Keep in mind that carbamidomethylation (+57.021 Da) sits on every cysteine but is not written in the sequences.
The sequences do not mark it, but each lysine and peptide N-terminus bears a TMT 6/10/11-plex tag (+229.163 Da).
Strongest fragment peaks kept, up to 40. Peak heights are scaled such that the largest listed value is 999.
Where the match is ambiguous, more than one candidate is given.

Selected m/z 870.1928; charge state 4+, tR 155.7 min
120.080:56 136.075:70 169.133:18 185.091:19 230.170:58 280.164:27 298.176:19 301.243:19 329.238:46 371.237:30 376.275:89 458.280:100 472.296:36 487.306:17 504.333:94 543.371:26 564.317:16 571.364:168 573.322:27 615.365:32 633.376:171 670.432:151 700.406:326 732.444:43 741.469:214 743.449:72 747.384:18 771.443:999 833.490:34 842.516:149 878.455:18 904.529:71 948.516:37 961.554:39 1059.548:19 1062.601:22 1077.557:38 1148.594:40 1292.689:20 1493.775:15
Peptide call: ELVVAYGTTENSPVTFMNFAEDTVEQK
P(correct): 0.99
Alternative assignments: none
Theoretical neutral mass: 3476.7427 Da
Error: -0.2 ppm
Backbone bonds with an ion: 17 of 26
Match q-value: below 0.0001
Protein match: Medium-chain acyl-CoA ligase ACSF2, mitochondrial (ACSF2, A0ABI8ADC0)
Position in protein: 375-401
Residues whose order the peaks leave open: E1-L2, T9-E10, N11-S12, P13-F19
Identified fragments:
120.080 56 imm(F)
136.075 70 imm(Y)
169.133 18 ?
185.091 19 internal-SP
230.170 58 cleaved tag
280.164 27 internal-PVT-H2O
298.176 19 internal-PVT
301.243 19 ?
329.238 46 ?
371.237 30 ?
376.275 89 y1
458.280 100 ?
472.296 36 b2
487.306 17 y2-NH3
504.333 94 y2
543.371 26 a3
564.317 16 ?
571.364 168 b3
573.322 27 ?
615.365 32 y3-H2O
633.376 171 y3
670.432 151 b4
700.406 326 ?
732.444 43 y4
741.469 214 b5
743.449 72 ?
747.384 18 ?
771.443 999 ?
833.490 34 y5
842.516 149 ?
878.455 18 ?
904.529 71 b6
948.516 37 y6
961.554 39 b7
1059.548 19 y7-H2O
1062.601 22 b8
1077.557 38 y7
1148.594 40 y8
1292.689 20 b10
1493.775 15 b12

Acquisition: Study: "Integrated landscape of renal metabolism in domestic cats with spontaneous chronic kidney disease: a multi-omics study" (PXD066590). Sampled organism(s): Felis catus. Sample conditions: material: kidney cortex. Digestion enzyme: trypsin. Recorded on Orbitrap Fusion Lumos.